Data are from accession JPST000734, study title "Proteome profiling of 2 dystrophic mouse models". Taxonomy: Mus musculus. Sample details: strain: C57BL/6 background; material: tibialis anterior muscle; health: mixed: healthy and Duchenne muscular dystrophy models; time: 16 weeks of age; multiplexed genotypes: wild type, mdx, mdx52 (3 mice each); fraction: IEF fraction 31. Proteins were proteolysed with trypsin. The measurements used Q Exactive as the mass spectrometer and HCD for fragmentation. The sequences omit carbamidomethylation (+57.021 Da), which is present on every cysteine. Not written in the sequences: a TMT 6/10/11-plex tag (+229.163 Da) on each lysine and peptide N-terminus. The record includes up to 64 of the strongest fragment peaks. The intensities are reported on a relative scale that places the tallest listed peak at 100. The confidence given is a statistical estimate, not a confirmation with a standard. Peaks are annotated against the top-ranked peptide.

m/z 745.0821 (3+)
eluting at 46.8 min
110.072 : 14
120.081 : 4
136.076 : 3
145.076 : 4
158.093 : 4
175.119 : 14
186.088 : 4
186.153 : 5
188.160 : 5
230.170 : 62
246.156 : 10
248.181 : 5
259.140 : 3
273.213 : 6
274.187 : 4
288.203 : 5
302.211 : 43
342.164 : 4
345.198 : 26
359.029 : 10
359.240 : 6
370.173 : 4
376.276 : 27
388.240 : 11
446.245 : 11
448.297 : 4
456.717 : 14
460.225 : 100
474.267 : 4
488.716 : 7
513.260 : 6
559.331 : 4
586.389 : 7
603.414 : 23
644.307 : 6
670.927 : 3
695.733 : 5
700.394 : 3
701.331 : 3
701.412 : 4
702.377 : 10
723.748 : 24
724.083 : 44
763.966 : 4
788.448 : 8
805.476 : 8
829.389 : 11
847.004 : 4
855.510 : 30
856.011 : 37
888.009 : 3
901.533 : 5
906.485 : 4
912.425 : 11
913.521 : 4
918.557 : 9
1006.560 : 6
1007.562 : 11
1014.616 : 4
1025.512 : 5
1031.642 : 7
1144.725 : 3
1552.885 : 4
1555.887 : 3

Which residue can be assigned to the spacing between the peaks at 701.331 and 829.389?
Peak-to-peak difference 128.058; matches glutamine (Q), residue mass 128.059.

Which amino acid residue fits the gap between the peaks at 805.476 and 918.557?
The spacing comes out at 113.081. That corresponds to leucine or isoleucine (L/I), residue mass 113.084.

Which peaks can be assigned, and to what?
* 376.276 = y(1)
* 603.414 = y(3)
* 302.211 = y(3)++
* 805.476 = y(5)
* 918.557 = y(6)
* 1031.642 = y(7)
* 1144.725 = y(8)
* 345.198 = b(1)
* 460.225 = b(2)
* 644.307 = b(4)
* 701.331 = b(5)
* 829.389 = b(6)
* 586.389 = y(3)-NH3
* 701.412 = y(4)-NH3
* 788.448 = y(5)-NH3
* 901.533 = y(6)-NH3
* 1014.616 = y(7)-NH3
* 912.425 = b(7)-CH4SO
* 1025.512 = b(8)-CH4SO
* 723.748 = precursor-CH4SO+++
* 370.173 = int PSGQ
* 230.170 = intact tag
* 724.083 = precursor-CH4SO+++ 13C

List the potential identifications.
DDPSGQM[Oxidation]LLLLSDARK (99%)

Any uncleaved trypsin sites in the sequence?
1, on the C-terminal side of R15.

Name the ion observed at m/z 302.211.
The peak at m/z 302.211 belongs to y(3)++, i.e. the last 3 residues (ARK), charge 2+.